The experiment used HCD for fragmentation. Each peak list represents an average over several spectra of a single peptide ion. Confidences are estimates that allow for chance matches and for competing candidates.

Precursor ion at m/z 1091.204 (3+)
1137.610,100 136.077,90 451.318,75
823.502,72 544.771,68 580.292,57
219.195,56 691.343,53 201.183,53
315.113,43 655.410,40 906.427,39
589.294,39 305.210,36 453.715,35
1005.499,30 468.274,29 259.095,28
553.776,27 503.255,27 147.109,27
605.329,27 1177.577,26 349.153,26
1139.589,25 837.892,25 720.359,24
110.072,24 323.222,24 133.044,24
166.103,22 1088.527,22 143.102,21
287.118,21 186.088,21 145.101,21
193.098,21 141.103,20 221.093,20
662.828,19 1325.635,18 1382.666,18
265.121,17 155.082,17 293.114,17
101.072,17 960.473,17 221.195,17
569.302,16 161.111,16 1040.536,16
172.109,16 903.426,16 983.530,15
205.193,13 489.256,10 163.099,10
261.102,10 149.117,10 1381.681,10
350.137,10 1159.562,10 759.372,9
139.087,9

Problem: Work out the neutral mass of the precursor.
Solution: 3270.590 Da, found by subtracting 1.00728 from the m/z and multiplying the difference by 3.

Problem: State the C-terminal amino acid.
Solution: Residue: lysine (K).

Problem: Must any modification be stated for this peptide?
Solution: Yes, report an iTRAQ 8-plex tag on the N-terminus, carbamidomethylation on C19 and an iTRAQ 8-plex tag on K24.

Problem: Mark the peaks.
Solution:
101.07  Q immonium
110.07  H immonium
133.04  C(cam) immonium
136.08  Y immonium
155.08  int. PG
186.09  int. GQ
193.10  int. GY-CO
221.09  int. GY
265.12  int. YE-CO
293.11  int. YE
305.21  intact tag
315.11  int. PGC(+57.02)
349.15  int. YGQ
350.14  int. GYE
451.32  y1
453.72  b5(2+)
468.27  b1
503.26  b6(2+)
544.77  b7-H2O(2+)
553.78  b7(2+)
569.30  y8(2+)
580.29  b8-H2O(2+)
589.29  b8(2+)
605.33  b2
655.41  y3
662.83  b9(2+)
691.34  b10(2+)
720.36  b3
823.50  y5
906.43  b5
983.53  y6
1005.50  b6
1040.54  y7
1088.53  b7-H2O
1137.61  y8
1159.56  b8-H2O
1177.58  b8
1325.64  y22-NH3(2+)
1381.68  b10

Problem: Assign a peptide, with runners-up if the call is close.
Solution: (+304.21)-YHDADVTAFGYEYGQLPGC(+57.02)PAGFK(+304.21)
ID confidence: 0.99

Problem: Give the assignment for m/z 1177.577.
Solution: That peak, m/z 1177.577, is b8: the first 8 residues (YHDADVTA), charge 1+.

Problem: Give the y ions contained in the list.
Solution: y1, y3, y5, y6, y7 and y8.

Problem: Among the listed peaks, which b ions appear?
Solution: b1, b2, b3, b5, b6, b7, b8, b9 and b10.